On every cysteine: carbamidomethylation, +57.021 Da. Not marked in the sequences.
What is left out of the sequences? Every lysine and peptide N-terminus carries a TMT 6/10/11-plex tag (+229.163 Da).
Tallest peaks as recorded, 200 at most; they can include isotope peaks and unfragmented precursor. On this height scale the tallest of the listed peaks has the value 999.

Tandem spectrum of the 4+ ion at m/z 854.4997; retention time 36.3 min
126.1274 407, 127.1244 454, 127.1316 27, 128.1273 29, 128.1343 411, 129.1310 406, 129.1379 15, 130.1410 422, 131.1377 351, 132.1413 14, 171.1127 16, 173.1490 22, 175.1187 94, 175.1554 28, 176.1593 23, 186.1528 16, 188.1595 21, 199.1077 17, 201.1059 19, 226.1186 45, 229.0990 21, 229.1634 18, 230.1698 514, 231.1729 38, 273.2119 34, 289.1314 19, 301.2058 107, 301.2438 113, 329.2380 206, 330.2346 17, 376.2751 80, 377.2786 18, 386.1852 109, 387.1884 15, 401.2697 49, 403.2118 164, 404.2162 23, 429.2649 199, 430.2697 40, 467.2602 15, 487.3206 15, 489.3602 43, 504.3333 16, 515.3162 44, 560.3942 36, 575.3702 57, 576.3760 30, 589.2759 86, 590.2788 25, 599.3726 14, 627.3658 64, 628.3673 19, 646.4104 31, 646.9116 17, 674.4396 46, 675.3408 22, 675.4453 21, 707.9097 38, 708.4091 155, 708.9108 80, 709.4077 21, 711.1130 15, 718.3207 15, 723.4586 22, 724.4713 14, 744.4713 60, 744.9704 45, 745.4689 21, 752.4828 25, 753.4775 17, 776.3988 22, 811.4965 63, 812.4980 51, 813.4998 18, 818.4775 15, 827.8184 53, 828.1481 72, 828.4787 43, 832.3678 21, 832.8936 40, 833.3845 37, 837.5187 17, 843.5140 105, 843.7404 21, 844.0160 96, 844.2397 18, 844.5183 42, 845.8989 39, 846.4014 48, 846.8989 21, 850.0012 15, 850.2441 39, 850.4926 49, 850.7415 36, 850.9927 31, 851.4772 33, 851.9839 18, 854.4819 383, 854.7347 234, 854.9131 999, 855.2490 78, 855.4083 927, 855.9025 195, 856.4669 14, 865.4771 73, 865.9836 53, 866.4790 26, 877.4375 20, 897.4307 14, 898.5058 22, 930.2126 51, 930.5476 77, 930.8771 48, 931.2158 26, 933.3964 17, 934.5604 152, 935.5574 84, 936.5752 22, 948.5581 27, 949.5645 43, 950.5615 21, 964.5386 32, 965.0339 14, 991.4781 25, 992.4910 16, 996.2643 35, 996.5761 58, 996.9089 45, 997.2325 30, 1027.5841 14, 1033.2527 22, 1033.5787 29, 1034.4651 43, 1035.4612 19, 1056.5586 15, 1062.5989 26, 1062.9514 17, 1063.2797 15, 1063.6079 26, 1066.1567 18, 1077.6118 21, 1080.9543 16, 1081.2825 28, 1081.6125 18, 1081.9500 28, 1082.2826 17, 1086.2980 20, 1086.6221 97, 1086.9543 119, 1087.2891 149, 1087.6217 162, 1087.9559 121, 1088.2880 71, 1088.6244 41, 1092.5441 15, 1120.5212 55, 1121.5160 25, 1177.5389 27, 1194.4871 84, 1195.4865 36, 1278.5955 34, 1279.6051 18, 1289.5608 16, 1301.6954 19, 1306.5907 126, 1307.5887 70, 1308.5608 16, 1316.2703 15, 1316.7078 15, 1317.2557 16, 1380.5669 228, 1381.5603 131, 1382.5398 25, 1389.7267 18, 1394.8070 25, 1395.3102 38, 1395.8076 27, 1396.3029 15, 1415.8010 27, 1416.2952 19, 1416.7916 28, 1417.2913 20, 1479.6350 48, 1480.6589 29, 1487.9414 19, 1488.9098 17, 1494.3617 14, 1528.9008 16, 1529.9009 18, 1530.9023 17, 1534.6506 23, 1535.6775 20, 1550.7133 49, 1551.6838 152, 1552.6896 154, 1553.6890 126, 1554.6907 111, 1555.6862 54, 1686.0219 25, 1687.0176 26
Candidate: AQPTPSSSATQSKPTPVKPNYALK, near certain, 99%
Formula: C142[13C]16H260N34[15N]4O44
Mass error: +0.1 ppm
Explained intensity: 39%
Bond coverage: 13 of 23
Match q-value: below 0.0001
From protein: WD repeat-containing protein 5 (WDR5, P61964)
Protein's organism: Homo sapiens
Measured neutral mass: 3413.970 Da
Identified fragments: 126.1274 reporter | 127.1244 reporter | 127.1316 reporter | 128.1273 reporter | 128.1343 reporter | 129.1310 reporter | 129.1379 reporter | 130.1410 reporter | 131.1377 reporter | 132.1413 reporter isotope | 230.1698 tag ion | 231.1729 tag ion isotope | 273.2119 a1 | 301.2058 b1 | 376.2751 y1 | 377.2786 y1 isotope | 401.2697 a2 | 429.2649 b2 | 430.2697 b2 isotope | 489.3602 y2 | 560.3942 y3 | 599.3726 a4 | 627.3658 b4 | 628.3673 b4 isotope | 646.4104 y7++ | 646.9116 y7++ isotope | 723.4586 y4 | 744.4713 y9++ | 744.9704 y9++ isotope | 745.4689 y9++ 2nd isotope | 752.4828 int. PTPVK | 827.8184 b18+++ | 828.1481 b18+++ isotope | 828.4787 b18+++ 2nd isotope | 837.5187 y5 | 843.5140 y11++ | 844.0160 y11++ isotope | 844.5183 y11++ 2nd isotope | 850.0012 precursor-H2O++++ | 850.2441 precursor-NH3++++ | 850.4926 precursor-NH3++++ isotope | 850.7415 precursor-NH3++++ 2nd isotope | 850.9927 precursor-NH3++++ 3rd isotope | 856.4669 b13-H2O++ | 865.4771 b13++ | 865.9836 b13++ isotope | 866.4790 b13++ 2nd isotope | 930.2126 y20+++ | 930.5476 y20+++ isotope | 930.8771 y20+++ 2nd isotope | 931.2158 y20+++ 3rd isotope | 934.5604 y6 | 935.5574 y6 isotope | 964.5386 b15++ | 965.0339 b15++ isotope | 1056.5586 b9 | 1062.5989 b17++ | 1394.8070 y20++ | 1395.3102 y20++ isotope | 1395.8076 y20++ 2nd isotope | 1396.3029 y20++ 3rd isotope | 1487.9414 y9 | 1686.0219 y11 | 1687.0176 y11 isotope

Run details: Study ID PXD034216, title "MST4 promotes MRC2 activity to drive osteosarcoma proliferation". Derived from Homo sapiens. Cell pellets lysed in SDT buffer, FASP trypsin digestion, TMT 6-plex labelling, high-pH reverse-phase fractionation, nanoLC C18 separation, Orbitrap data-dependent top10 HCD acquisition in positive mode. Sample conditions: strain: SaOS-2; material: osteosarcoma cells; tmt mix: MST4 overexpression and empty vector control, three replicates each. Cleavage enzyme: trypsin. Mass spectrometer: Orbitrap Fusion. Fragmentation method: HCD.